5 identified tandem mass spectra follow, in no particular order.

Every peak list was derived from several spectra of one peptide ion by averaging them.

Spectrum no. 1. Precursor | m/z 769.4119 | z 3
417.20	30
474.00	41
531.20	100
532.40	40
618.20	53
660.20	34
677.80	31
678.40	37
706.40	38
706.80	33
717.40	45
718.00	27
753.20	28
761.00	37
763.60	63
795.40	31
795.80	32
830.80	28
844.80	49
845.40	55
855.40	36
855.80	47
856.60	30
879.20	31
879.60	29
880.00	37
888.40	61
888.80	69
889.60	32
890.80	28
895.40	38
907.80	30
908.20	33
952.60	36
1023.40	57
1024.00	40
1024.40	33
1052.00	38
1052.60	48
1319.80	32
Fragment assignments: {"417.20": "y5", "474.00": "y6", "531.20": "y7", "618.20": "y8", "660.20": "b18^2", "677.80": "y18^2", "706.40": "y19^2", "717.40": "y9 or b20^2", "763.60": "parent-H2O^3", "795.80": "b22^2", "845.40": "b23^2", "855.80": "y23^2", "879.60": "b24-H2O^2", "888.80": "b24^2", "895.40": "b12", "952.60": "b13", "1023.40": "b28^2", "1052.00": "b29^2", "1319.80": "b18"}
Candidate sequences:
1. GAGGGLLAGGLAGGPGGVGGVGVSGGGVGGK (confidence 0.90)
Formula: C97H164N32O33

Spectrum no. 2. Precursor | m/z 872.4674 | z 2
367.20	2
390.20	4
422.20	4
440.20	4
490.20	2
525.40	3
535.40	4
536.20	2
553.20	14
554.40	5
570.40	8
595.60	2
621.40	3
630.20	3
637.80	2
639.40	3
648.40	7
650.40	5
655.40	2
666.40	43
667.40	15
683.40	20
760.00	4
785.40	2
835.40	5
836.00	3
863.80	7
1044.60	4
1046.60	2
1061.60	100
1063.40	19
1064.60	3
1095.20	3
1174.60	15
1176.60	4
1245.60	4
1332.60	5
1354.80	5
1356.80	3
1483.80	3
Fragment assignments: {"390.20": "y3", "553.20": "b6-NH3", "570.40": "b6", "650.40": "y5", "655.40": "a7", "666.40": "b7-NH3", "667.40": "b7-NH3 iso1", "683.40": "b7", "835.40": "y7", "1044.60": "y9-NH3", "1061.60": "y9", "1174.60": "y10", "1245.60": "y11", "1332.60": "y12", "1354.80": "b13", "1483.80": "b14"}
Candidate sequences:
1. ILNASAIPEGQFIENK (confidence 0.99)
Formula: C78H126N20O25

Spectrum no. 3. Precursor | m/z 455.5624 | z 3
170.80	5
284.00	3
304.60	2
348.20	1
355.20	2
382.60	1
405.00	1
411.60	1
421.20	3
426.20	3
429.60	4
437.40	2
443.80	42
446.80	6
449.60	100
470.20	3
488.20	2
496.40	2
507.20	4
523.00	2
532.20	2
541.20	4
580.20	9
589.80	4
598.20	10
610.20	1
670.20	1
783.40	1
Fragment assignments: {"284.00": "b3", "304.60": "y6^2", "426.20": "b5", "429.60": "b9^2", "449.60": "parent-H2O^3", "470.20": "y9^2", "507.20": "y5", "532.20": "y11-H2O^2", "598.20": "y12^2"}
Candidate sequences:
1. GILAADESTGTMAK (confidence 0.90)
Formula: C56H97N15O22S

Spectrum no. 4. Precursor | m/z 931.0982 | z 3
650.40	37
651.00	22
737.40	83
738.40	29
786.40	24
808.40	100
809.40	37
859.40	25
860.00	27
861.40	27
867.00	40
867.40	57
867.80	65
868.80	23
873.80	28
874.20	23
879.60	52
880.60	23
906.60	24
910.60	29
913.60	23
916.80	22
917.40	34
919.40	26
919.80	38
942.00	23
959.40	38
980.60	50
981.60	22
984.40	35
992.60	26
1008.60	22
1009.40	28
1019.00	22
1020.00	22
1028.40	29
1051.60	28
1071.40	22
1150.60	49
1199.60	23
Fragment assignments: {"650.40": "y6", "737.40": "y7", "738.40": "y7 iso1", "808.40": "y8", "809.40": "y8 iso1", "859.40": "y16^2", "861.40": "y9-H2O", "879.60": "y9", "880.60": "y9 iso1", "906.60": "b15^2", "959.40": "b8", "980.60": "y10", "981.60": "y10 iso1", "992.60": "b17^2", "1009.40": "y19^2", "1019.00": "b18-H2O^2", "1028.40": "b18^2", "1051.60": "y11", "1071.40": "b19^2"}
Candidate sequences:
1. E[Glu->pyro-Glu]KLC[Carbamidomethyl]YVALDFENEM[Oxidation]ATAASSSSLEK (confidence 0.90)
Formula: C119H187N29O44S2

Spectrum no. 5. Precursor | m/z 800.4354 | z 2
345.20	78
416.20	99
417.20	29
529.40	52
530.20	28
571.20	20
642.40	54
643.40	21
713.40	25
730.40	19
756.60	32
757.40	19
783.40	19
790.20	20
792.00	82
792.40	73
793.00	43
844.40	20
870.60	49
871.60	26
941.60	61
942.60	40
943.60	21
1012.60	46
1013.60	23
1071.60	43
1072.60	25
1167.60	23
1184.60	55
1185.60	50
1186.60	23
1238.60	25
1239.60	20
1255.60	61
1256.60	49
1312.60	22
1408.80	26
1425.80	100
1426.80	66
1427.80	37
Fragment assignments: {"345.20": "y3", "416.20": "y4", "417.20": "y4 iso1", "529.40": "y5", "571.20": "b6-NH3", "642.40": "y6 or y13^2", "713.40": "b8-NH3", "730.40": "b8", "756.60": "y7", "757.40": "y7 iso1", "792.40": "parent-NH3^2", "844.40": "b9", "870.60": "y8", "871.60": "y8 iso1", "941.60": "y9", "942.60": "y9 iso1", "1012.60": "y10", "1013.60": "y10 iso1", "1071.60": "b11", "1072.60": "b11 iso1", "1167.60": "b12-NH3", "1184.60": "b12", "1185.60": "b12 iso1", "1238.60": "b13-NH3", "1239.60": "b13-NH3 iso1", "1255.60": "b13", "1256.60": "b13 iso1", "1312.60": "b14", "1408.80": "b15-NH3", "1425.80": "b15", "1426.80": "b15 iso1"}
Candidate sequences:
1. NAMSALAANNLLAGLR (confidence 0.99)
Formula: C67H118N22O21S

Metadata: Sample organism: Danio rerio. Which fragmentation method? CID. The fragment scans are low resolution (about ±0.5 m/z).